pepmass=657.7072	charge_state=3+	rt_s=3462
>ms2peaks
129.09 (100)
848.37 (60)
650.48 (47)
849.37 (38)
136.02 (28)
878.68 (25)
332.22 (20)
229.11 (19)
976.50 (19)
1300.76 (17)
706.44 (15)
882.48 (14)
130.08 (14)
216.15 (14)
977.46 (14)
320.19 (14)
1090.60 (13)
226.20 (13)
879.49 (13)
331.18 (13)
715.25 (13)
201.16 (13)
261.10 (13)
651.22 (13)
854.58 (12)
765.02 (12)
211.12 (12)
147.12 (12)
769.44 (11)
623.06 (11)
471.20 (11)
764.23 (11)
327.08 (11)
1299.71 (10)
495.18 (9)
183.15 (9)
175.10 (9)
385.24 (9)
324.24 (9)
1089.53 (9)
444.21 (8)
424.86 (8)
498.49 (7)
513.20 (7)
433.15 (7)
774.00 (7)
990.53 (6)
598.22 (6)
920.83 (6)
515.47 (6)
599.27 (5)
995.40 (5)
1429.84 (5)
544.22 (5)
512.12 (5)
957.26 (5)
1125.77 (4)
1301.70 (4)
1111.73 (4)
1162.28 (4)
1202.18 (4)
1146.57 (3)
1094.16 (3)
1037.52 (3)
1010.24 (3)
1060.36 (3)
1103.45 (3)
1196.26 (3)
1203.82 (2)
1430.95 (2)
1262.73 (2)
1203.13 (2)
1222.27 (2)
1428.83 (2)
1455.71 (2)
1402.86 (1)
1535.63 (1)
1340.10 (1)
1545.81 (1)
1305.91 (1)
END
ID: SKDIVEPLLKPQWYVR
Confidence: 0.99
Modifications: none | Formula: C93H147N23O24 | Calculated monoisotopic mass: 1970.0989 Da | Error: +0.4 ppm | Observed mass: 1970.100 Da | Order not shown by the fragments: S1-K2, P11-V15
Peaks accounted for:
ion	m/z
y1	175.10
y6	848.37
y6²⁺	424.86
y7	976.50
y8	1089.53
y10	1299.71
y10²⁺	650.48
y11	1428.83
y11²⁺	715.25
y12²⁺	764.23
y14²⁺	878.68
b2	216.15
b3	331.18
b4	444.21
b7	769.44
b7²⁺	385.24
b8	882.48
b9²⁺	498.49
imm(Y)	136.02
y6 13C	849.37
y7 13C	977.46

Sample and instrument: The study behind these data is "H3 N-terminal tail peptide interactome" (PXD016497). Sample origin: Xenopus laevis. Conditions of this sample: material: egg extract; extract: biotinylated H3.3 N-terminal tail peptide pull-down, streptavidin beads. The digestion used trypsin. The peptide ions were fragmented by HCD; the mass spectrometer was Orbitrap Fusion. MS2 resolution: low (0.5 m/z tolerance).